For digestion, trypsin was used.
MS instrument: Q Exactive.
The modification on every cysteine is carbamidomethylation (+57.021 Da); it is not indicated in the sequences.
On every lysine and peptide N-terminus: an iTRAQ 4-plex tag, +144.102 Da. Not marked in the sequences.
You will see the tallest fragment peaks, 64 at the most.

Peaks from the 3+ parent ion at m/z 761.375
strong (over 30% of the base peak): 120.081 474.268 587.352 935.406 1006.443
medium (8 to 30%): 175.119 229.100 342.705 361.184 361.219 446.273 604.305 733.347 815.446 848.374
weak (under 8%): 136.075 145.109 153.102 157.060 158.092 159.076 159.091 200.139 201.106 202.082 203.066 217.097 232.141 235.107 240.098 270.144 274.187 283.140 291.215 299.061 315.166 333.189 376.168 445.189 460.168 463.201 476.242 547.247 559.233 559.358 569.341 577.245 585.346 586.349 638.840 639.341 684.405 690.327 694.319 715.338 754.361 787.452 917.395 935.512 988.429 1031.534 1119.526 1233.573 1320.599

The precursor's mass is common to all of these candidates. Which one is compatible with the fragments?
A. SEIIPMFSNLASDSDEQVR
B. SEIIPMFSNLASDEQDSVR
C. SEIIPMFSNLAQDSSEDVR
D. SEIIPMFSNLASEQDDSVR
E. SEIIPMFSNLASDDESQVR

Option: B; peptide: SEIIPMFSNLASDEQDSVR. Per candidate, the matched b and y ions number 15 for A, 18 for B, 14 for C, 16 for D and 15 for E.

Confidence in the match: 99%
Identified fragments: 175.119 [y1], 274.187 [y2], 361.219 [y3], 476.242 [y4], 604.305 [y5], 733.347 [y6], 848.374 [y7], 935.406 [y8], 1006.443 [y9], 1119.526 [y10], 1233.573 [y11], 1320.599 [y12], 232.141 [b1], 361.184 [b2], 474.268 [b3], 587.352 [b4], 684.405 [b5], 815.446 [b6], 158.092 [y1-NH3], 715.338 [y6-H2O], 917.395 [y8-H2O], 988.429 [y9-H2O], 569.341 [b4-H2O], 1031.534 [b8-H2O], 333.189 [a2], 446.273 [a3], 559.358 [a4], 787.452 [a6], 159.076 [int(AS)], 201.106 [int(PM-CO)], 202.082 [int(SN)], 203.066 [int(SD)], 217.097 [int(FS-H2O)], 229.100 [int(PM)], 235.107 [int(FS)], 315.166 [int(SNL)], 376.168 [int(PMF)], 460.168 [int(SDEQ)], 463.201 [int(PMFS)], 577.245 [int(PMFSN)], 690.327 [int(PMFSNL)], 120.081 [imm. F], 145.109 [intact tag]